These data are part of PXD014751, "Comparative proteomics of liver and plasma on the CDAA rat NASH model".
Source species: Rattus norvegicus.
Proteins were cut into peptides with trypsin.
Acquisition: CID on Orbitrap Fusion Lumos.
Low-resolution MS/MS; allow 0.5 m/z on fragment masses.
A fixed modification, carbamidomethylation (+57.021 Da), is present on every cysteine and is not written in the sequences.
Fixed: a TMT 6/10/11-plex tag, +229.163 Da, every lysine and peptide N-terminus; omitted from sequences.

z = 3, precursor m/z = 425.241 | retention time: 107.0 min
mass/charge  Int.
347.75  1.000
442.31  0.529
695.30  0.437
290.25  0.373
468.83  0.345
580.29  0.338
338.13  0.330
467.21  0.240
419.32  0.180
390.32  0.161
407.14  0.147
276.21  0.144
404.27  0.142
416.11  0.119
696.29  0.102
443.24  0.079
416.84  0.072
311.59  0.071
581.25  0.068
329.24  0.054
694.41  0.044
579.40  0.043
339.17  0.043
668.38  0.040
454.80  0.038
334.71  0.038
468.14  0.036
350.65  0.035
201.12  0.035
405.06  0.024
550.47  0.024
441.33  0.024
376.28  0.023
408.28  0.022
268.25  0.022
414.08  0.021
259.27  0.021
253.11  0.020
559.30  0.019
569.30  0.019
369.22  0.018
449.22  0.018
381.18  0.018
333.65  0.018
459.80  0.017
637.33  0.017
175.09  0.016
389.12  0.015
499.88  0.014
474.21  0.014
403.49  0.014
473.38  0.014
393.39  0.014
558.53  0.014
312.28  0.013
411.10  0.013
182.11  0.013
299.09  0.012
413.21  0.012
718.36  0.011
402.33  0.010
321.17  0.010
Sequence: VLHDIEYR (99%)
Matched intensity: 76%
Backbone bonds with an ion: 7 of 7
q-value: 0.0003
Observed mass: 1272.701 Da
Order taken from the database: none
Matched peaks: 290.25 = b3++, 329.24 = b1, 338.13 = y2, 347.75 = b4++, 404.27 = b5++, 416.84 = y6++, 419.32 = precursor-H2O+++, 442.31 = b2, 443.24 = b2 isotope, 467.21 = y3, 468.14 = y3 isotope, 468.83 = b6++, 550.47 = b7++, 579.40 = b3, 580.29 = y4, 581.25 = y4 isotope, 694.41 = b4, 695.30 = y5, 696.29 = y5 isotope